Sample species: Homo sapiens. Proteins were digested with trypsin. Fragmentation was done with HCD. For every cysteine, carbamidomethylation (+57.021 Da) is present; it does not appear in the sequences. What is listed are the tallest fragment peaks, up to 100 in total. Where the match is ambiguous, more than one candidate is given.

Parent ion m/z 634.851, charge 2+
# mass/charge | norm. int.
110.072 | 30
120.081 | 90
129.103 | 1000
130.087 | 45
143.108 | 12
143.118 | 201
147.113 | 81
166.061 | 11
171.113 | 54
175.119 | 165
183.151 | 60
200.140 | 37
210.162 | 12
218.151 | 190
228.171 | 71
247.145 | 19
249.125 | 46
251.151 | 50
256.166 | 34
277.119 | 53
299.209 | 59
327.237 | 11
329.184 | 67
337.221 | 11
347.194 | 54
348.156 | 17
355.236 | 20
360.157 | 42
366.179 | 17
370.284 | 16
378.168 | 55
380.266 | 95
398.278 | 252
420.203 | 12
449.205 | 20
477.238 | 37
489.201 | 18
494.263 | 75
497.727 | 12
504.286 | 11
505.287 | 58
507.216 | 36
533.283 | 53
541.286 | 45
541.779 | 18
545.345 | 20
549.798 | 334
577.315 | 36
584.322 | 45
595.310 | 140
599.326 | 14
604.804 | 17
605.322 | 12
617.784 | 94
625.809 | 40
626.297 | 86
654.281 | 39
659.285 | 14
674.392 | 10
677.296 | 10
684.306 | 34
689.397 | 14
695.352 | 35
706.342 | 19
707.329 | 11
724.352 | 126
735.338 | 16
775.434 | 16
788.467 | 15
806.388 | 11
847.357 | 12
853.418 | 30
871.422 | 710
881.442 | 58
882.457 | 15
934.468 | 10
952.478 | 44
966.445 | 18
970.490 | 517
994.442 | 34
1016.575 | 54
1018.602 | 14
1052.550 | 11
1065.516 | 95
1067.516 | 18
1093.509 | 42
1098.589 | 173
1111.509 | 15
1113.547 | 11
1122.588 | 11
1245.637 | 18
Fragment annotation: 129.103 [y1-H2O] | 871.422 [y7] | 970.490 [y8] | 549.798 [y9 2+] | 398.278 [b4] | 143.118 [a2] | 218.151 [y2] | 1098.589 [y9] | 595.310 [y5] | 724.352 [y6] | 380.266 [b4-H2O] | 120.081 [imm F] | 147.113 [y1] | 494.263 [y4] | 228.171 [internal VK] | 329.184 [y3-H2O] | 299.209 [b3] | 378.168 [internal FET] | 171.113 [b2] | 347.194 [y3] | 277.119 [internal FE] | 249.125 [internal TF] | 130.087 [y1-NH3] | 541.286 [y9-NH3 2+] | 952.478 [y8-H2O] | 360.157 [internal FET-H2O] | 200.140 [y2-H2O] | 477.238 [y4-NH3] | 853.418 [y7-H2O] | 449.205 [internal TFEA] | 545.345 [b5] | 247.145 [internal VF] | 706.342 [y6-H2O] | 348.156 [internal FEA] | 370.284 [a4] | 775.434 [b7] | 599.326 [y10 2+] | 1122.588 [b10] | 504.286 [internal KVFE] | 707.329 [y6-NH3] | 674.392 [b6]
Best candidate: AVKVFETFEAK
Probability: 99%
Not ruled out: -
Modifications: none
Elemental formula: C60H93N13O17
Calculated monoisotopic mass: 1267.6812 Da
Bond coverage: 10 of 10
Source protein: Tyrosine 3-monooxygenase (TH, P07101)
Location: 130-140
Species: Homo sapiens
Precursor neutral mass: 1267.687 Da
Residues the ladder does not order: none